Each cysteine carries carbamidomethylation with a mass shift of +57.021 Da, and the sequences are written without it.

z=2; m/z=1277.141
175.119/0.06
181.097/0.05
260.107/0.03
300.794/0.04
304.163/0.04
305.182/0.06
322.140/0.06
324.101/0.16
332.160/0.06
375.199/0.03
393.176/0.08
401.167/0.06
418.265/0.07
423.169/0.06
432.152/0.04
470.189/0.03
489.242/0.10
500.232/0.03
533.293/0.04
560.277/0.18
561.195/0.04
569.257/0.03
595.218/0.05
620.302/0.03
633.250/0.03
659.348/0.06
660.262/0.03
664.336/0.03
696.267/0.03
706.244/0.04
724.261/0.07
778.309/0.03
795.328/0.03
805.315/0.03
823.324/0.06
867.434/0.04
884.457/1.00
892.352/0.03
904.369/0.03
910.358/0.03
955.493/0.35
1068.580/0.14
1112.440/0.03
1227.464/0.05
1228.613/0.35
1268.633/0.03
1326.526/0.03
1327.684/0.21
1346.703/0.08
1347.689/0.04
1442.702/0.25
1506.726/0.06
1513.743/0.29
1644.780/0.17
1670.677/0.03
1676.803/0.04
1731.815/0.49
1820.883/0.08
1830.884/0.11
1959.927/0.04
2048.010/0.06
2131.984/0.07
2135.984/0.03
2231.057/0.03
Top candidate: SAYALGGLGSGICPNKETLMDLGTK (90%)
Mods: only the fixed ones | Molecular formula: C109H181N29O37S2 | Monoisotopic mass: 2552.2615 Da | Explained intensity: 11% | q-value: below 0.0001 | Measured neutral mass: 2552.267 Da | Order not fixed by the main ion series: S1-Y3, G9-I12, P14-L19, G23-K25
Labelled peaks: 1346.703 y12, 393.176 b4, 1820.883 y17, 418.265 y4, 1506.726 y13, 305.182 y3, 2048.010 y20, 322.140 b3, 533.293 y5, 620.302 b7, 1268.633 parent-NH3++, 664.336 y6

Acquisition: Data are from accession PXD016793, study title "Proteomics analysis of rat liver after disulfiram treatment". Derived from Rattus norvegicus. Experimental condition: strain: Sprague-Dawley; material: liver; treatment: disulfiram; dose: 100 mg/kg body weight; medium: standard diet; time: 12 weeks. Proteolysis: trypsin. The instrument was Q Exactive, and the fragmentation method was HCD.